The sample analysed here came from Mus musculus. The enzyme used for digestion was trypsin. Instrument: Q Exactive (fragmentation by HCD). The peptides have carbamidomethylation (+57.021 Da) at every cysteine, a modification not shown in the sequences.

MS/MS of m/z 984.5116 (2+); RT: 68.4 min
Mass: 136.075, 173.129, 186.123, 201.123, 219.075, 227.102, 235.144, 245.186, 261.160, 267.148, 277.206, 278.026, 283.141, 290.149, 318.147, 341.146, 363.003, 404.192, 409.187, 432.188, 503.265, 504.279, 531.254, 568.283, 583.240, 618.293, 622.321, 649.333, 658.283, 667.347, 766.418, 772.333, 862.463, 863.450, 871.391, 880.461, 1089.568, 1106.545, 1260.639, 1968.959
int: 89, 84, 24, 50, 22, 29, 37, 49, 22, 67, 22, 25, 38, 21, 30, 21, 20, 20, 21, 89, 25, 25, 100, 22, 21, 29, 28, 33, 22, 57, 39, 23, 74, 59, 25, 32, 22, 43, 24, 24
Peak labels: 245.186 y2 +LL | 862.463 y8 | 667.347 b6 | 766.418 b7 +V | 880.461 b8 +N | 1106.545 b10 +PE | 1260.639 b12 +PG | 649.333 b6-18 | 235.144 a2 | 318.147 int(PGY) | 341.146 int(NPE) | 432.188 int(PGYN) | 531.254 int(PGYNV) | 618.293 int(PGYNVS) | 658.283 int(PEPGYN) | 136.075 Imm-Y
Proposed peptide: VYGSFLVNPEPGYNVSLL, 0.90
Monoisotopic mass: 1967.0040 Da | Precursor mass error: +2.3 ppm | Cleavages seen: 6 of 17 | Protein match: Actin-related protein 2/3 complex subunit 2 (Arpc2, Q9CVB6) | Protein positions: 79-96